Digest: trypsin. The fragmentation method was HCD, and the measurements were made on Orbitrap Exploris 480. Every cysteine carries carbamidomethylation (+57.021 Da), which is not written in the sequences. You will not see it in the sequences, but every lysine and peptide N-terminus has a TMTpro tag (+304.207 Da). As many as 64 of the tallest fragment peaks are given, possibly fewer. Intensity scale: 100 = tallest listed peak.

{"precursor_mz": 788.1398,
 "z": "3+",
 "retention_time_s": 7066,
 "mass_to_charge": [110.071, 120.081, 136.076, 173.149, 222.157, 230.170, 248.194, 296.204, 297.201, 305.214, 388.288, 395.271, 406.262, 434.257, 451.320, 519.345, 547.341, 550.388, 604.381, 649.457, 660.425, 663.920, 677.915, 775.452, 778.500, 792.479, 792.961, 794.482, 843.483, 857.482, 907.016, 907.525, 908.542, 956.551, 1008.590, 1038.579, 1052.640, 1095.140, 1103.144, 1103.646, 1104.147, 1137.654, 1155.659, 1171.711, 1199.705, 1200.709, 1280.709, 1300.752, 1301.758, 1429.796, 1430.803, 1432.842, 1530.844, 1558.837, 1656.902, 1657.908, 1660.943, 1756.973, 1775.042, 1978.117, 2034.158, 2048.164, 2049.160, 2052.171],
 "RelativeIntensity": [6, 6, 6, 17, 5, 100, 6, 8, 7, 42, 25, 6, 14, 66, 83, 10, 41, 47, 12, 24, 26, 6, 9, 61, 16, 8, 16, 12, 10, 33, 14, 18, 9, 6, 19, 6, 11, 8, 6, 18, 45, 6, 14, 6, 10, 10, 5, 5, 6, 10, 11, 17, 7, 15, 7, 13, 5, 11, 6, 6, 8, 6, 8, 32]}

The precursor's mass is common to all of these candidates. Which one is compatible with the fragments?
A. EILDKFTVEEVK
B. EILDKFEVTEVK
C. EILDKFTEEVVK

C, namely EILDKFTEEVVK. Matched b and y ions stand at 15 for A, 14 for B and 18 for C.

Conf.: secure, 99%
Interpreted peaks: 451.320 = y1 | 434.257 = b1 | 775.452 = b4 | 550.388 = y2 | 305.214 = tag ion | 547.341 = b2 | 857.482 = b9^2 | 660.425 = b3 | 649.457 = y3 | 1008.590 = y6 | 778.500 = y4 | 792.961 = b8^2 | 907.016 = b10^2 | 1155.659 = y7 | 406.262 = a1 | 794.482 = y8^2 | 604.381 = b5^2 | 843.483 = y9-17^2 | 519.345 = a2 | 677.915 = b6^2 | 908.542 = y10^2 | 956.551 = b11^2 | 1137.654 = y7-18 | 120.081 = immonium F